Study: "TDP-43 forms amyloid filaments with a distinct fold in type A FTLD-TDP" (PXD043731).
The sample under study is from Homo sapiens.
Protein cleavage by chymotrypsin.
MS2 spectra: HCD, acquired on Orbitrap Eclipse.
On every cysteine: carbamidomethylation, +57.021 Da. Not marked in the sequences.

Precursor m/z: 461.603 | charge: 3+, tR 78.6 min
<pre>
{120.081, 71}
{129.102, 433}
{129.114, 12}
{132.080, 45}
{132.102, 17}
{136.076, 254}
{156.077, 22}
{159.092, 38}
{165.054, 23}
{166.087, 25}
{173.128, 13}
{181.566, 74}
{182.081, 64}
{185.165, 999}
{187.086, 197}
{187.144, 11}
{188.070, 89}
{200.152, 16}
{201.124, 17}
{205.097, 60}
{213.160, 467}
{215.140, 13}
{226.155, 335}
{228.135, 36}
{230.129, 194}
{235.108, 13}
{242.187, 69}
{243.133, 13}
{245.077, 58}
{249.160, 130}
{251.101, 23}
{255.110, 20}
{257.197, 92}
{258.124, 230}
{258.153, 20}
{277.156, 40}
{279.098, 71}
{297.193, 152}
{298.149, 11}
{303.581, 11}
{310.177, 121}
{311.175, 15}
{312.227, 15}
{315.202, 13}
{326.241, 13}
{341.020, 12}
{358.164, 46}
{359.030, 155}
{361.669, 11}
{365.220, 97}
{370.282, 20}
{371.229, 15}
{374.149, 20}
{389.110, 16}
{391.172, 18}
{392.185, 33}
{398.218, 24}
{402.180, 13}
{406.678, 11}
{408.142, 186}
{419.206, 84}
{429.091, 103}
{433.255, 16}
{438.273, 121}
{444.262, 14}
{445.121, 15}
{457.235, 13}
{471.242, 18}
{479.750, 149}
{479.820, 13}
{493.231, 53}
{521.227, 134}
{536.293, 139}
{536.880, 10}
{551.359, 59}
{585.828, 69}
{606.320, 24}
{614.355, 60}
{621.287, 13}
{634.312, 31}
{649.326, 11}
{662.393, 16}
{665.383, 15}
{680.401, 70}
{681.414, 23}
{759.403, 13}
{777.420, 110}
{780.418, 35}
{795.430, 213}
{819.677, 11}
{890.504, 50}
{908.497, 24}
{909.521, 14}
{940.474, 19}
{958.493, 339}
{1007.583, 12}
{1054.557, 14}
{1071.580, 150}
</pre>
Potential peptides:
* VLVLYDEIKKY - 0.99
Bonds covered: 9 of 10
What each peak is: y1 = 182.08; y2 = 310.18; y3 = 438.27; y4 = 551.36; y5 = 680.40; y6 = 795.43; y6^2+ = 398.22; y7 = 958.49; y7^2+ = 479.75; y8 = 1071.58; y8^2+ = 536.29; y9^2+ = 585.83; b2 = 213.16; b3 = 312.23; y5-H2O = 662.39; y6-H2O = 777.42; y7-H2O = 940.47; y8-NH3 = 1054.56; a2 = 185.17; int(EI-CO) = 215.14; int(IK) = 242.19; int(EI) = 243.13; int(DE) = 245.08; int(LY-CO) = 249.16; int(KK) = 257.20; int(LY) = 277.16; int(YD) = 279.10; int(DEI) = 358.16; int(IKK) = 370.28; int(EIK) = 371.23; int(LYD) = 392.19; int(YDE) = 408.14; int(LYDE) = 521.23; Y immonium = 136.08